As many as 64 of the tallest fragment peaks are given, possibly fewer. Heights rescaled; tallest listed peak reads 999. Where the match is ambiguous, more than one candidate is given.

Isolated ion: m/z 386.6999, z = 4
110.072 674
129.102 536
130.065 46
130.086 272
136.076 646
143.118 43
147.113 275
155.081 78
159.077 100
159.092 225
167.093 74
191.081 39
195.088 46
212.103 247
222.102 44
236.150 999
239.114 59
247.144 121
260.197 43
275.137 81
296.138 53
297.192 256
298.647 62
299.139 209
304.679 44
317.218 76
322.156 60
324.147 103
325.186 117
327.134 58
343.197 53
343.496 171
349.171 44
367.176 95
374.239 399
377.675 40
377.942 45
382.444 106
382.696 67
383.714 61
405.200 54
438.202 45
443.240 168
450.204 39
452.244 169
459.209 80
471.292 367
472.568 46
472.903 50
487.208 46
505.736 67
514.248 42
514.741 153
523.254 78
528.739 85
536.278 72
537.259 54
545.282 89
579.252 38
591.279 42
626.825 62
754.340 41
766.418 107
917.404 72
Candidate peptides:
#1 KYYWHTGHPGGIK	0.99
Calculated monoisotopic mass: 1542.7732 Da
Share of listed intensity explained: 78%
Backbone bonds with an ion: 10 of 12
From protein: Large ribosomal subunit protein uL13 (rplM, A1B6A9)
Precursor neutral mass: 1542.770 Da
Stretches of unproven order: T6-G7
Ions assigned:
147.113: y1
260.197: y2
317.218: y3
374.239: y4
471.292: y5
236.150: y5++
304.679: y6++
766.418: y8
383.714: y8++
452.244: y9++
545.282: y10++
472.568: y12+++
129.102: y1-H2O
130.086: y1-NH3
443.240: y9-H2O++
536.278: y10-H2O++
275.137: b2-NH3
438.202: b3-NH3
528.739: b8-NH3++
382.444: parent-NH3++++
155.081: int(PG)
159.077: int(TG)
167.093: int(GH-CO)
195.088: int(GH)
212.103: int(PGG)
239.114: int(HT)
296.138: int(HTG)
299.139: int(YY-CO)
324.147: int(WH)
325.186: int(PGGI)
327.134: int(YY)
487.208: int(YWH)
110.072: immonium H
136.076: immonium Y
159.092: immonium W
382.696: parent-NH3++++ M+1
472.903: y12+++ M+1

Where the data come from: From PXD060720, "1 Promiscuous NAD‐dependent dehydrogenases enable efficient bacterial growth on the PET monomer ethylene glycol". Sample species: Paracoccus denitrificans SD1. Sample conditions: material: cells. Enzyme used for proteolysis: trypsin. The instrument was Orbitrap Exploris 480, and the fragmentation method was HCD.